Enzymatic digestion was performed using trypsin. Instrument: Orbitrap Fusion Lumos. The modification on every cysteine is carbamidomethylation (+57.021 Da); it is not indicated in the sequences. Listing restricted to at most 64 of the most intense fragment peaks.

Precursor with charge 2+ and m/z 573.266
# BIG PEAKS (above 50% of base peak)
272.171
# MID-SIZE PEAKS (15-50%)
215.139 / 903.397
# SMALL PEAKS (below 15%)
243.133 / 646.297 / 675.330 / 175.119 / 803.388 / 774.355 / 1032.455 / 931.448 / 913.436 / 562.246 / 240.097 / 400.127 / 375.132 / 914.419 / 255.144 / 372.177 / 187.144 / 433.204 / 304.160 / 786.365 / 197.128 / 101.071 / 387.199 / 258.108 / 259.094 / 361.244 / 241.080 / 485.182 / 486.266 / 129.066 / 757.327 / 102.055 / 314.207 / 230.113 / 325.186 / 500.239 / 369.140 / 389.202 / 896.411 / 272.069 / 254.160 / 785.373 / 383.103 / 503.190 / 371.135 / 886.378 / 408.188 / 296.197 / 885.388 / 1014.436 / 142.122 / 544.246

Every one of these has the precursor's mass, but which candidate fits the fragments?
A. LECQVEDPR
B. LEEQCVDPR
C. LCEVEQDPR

Answer: B (LEEQCVDPR). For the b and y ions, the match counts are 6 for A, 10 for B and 4 for C.

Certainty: almost certain, 99%
Ions assigned: 175.119 -> y_1 +R, 272.171 -> y_2 +P, 387.199 -> y_3 +D, 486.266 -> y_4 +V, 646.297 -> y_5 +C, 774.355 -> y_6 +Q, 903.397 -> y_7 +E, 243.133 -> b_2 +LE, 372.177 -> b_3 +E, 500.239 -> b_4 +Q, 254.160 -> y_2-H2O, 255.144 -> y_2-NH3, 757.327 -> y_6-NH3, 885.388 -> y_7-H2O, 886.378 -> y_7-NH3, 1014.436 -> y_8-H2O, 215.139 -> a_2, 230.113 -> int(EQ-CO), 240.097 -> int(EQ-H2O), 241.080 -> int(EE-H2O), 258.108 -> int(EQ), 259.094 -> int(EE), 375.132 -> int(CVD), 503.190 -> int(QCVD), 101.071 -> imm Q, 102.055 -> imm E
Likely also present: LTQQLEEER/2 at m/z 573.29, with 304.160 -> y_2, 433.204 -> y_3, 562.246 -> y_4, 675.330 -> y_5, 803.388 -> y_6, 931.448 -> y_7